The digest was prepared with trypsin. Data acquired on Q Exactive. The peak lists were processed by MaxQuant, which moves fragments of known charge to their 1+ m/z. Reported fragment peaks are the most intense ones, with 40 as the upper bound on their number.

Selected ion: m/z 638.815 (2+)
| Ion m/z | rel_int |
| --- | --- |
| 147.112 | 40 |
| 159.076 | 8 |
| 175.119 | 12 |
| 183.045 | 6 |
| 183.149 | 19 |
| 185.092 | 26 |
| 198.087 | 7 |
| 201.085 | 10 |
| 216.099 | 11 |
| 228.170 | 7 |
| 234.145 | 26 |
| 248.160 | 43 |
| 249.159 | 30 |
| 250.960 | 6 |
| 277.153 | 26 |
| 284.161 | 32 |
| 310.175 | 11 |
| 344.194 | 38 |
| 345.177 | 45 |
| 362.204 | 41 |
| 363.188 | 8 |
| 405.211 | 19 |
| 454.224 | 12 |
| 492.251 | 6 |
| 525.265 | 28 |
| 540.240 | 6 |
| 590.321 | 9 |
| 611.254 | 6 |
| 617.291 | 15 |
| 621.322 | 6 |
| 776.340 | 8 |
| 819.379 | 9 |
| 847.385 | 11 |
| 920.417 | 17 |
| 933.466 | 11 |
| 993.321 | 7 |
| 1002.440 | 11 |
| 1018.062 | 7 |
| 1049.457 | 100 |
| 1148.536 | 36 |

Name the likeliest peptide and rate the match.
{"KVETCVYSGYK": "near certain"}

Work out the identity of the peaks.
1049.457  y9+
147.112  y1+
1148.536  y10+
920.417  y8+
617.291  y5+
454.224  y4+
310.175  y2+
228.170  b2+

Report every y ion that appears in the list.
y1, y2, y4, y5, y8, y9 and y10.

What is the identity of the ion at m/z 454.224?
Ion: y4+. m/z: 454.224. Corresponds to the last 4 residues (SGYK), charge 1+.